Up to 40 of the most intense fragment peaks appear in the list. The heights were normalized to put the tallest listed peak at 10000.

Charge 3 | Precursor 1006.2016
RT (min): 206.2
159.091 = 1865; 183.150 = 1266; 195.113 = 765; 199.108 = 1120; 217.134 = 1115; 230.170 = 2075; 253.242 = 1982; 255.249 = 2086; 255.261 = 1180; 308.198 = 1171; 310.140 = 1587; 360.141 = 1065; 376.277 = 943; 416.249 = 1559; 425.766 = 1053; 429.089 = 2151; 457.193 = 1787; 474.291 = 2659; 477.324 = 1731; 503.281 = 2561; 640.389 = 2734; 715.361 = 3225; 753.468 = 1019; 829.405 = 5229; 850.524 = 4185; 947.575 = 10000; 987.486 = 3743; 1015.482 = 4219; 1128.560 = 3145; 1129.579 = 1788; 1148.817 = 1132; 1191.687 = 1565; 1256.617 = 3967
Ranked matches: {"[TMT6plex]-WSPDNWLQPTEELPFPPLYTK[TMT6plex]": 0.99}
Modifications: a TMT 6/10/11-plex tag on the N-terminus and a TMT 6/10/11-plex tag on K21; Chemical formula: C139[13C]8H212N28[15N]2O38; Theoretical neutral mass: 3015.5788 Da; Precursor error: +1.4 ppm; Cleavages seen: 14 of 20; Precursor neutral mass: 3015.583 Da
Fragment assignments:
- immonium W, 159.091
- PP internal, 195.113
- PT internal, 199.108
- whole tag, 230.170
- PPL internal, 308.198
- TEE internal, 360.141
- y1, 376.277
- b1, 416.249
- y5^2+, 425.766
- PTEE internal, 457.193
- y6^2+, 474.291
- y2, 477.324
- b2, 503.281
- y3, 640.389
- b4, 715.361
- y4, 753.468
- b5, 829.405
- y5, 850.524
- y6, 947.575
- a6, 987.486
- b6, 1015.482
- b7, 1128.560
- y8, 1191.687
- b8, 1256.617

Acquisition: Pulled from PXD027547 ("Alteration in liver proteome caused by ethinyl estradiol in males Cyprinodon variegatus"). Sample: Cyprinodon variegatus. Conditions of this sample: run type: fraction series; material: liver; sex: male; TMT mix: 5 ethinyl estradiol 100 ng/L pools and 5 solvent control (DMSO) pools; time: 7 days exposure. The digesting enzyme was trypsin. MS used: LTQ Orbitrap Elite.